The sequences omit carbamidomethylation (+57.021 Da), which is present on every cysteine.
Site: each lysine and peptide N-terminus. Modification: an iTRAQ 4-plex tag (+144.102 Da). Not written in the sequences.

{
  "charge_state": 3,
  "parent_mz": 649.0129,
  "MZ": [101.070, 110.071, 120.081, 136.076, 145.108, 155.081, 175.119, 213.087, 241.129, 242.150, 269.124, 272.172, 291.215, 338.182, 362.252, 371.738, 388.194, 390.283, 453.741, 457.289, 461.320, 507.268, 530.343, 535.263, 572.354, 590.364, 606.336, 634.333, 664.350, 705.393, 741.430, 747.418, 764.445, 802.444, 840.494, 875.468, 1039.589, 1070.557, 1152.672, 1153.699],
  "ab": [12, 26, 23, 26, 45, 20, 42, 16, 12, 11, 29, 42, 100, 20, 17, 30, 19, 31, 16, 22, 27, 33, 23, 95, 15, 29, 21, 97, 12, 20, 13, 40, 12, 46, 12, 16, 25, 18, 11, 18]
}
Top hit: ENFVLQPGNPDEAVK [99%]
Modifications: only the fixed ones
Calculated mass: 1944.0196 Da
Error: -1.4 ppm
Share of listed intensity explained: 67%
Bond coverage: 11 of 14
Organism: Mus musculus
Peak assignments:
* 101.070 = imm. Q
* 120.081 = imm. F
* 145.108 = cleaved tag
* 155.081 = int. PG
* 213.087 = int. PD
* 242.150 = int. LQ
* 269.124 = int. PGN
* 291.215 = y1
* 388.194 = b2
* 390.283 = y2
* 461.320 = y3
* 507.268 = a3
* 535.263 = b3
* 572.354 = y4-H2O
* 590.364 = y4
* 606.336 = a4
* 634.333 = b4
* 705.393 = y5
* 747.418 = b5
* 802.444 = y6
* 875.468 = b6
* 1070.557 = y9

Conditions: organism=Mus musculus. Proteolytic enzyme: trypsin. The data come from Q Exactive.